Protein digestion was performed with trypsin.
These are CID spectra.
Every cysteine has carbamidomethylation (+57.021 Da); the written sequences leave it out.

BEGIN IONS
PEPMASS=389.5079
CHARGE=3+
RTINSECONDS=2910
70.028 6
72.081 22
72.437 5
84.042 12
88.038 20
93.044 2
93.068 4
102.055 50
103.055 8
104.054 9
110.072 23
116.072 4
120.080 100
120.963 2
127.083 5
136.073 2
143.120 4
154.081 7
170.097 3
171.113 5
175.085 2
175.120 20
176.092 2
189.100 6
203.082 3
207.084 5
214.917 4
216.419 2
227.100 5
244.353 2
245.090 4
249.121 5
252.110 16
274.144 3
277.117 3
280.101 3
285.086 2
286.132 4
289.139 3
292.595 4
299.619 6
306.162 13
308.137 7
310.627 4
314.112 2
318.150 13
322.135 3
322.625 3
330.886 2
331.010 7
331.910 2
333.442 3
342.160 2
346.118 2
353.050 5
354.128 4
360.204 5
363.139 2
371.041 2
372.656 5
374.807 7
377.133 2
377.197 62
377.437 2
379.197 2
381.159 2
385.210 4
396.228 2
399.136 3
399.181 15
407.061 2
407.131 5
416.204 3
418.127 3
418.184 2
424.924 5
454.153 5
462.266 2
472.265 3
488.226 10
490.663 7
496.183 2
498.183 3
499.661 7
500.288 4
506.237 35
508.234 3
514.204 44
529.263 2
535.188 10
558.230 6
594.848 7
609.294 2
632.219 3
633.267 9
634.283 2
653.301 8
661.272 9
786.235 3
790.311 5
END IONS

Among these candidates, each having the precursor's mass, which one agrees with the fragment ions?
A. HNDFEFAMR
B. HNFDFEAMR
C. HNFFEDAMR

Choice B (HNFDFEAMR).

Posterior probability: 99%
Matched peaks:
Imm-D 88.038
Imm-E 102.055
Imm-M 104.054
Imm-H 110.072
Imm-F 120.080
y(1) 175.120
y(3)^2+ 189.100
int. FE-CO 249.121
b(2) 252.110
int. FE 277.117
y(2)-NH3 289.139
y(2) 306.162
y(5)-H2O^2+ 318.150
b(5)-H2O^2+ 322.135
b(5)-NH3^2+ 322.625
y(3) 377.197
b(3) 399.181
y(4)-H2O 488.226
y(4) 506.237
b(4) 514.204
y(5) 653.301
b(5) 661.272
b(6) 790.311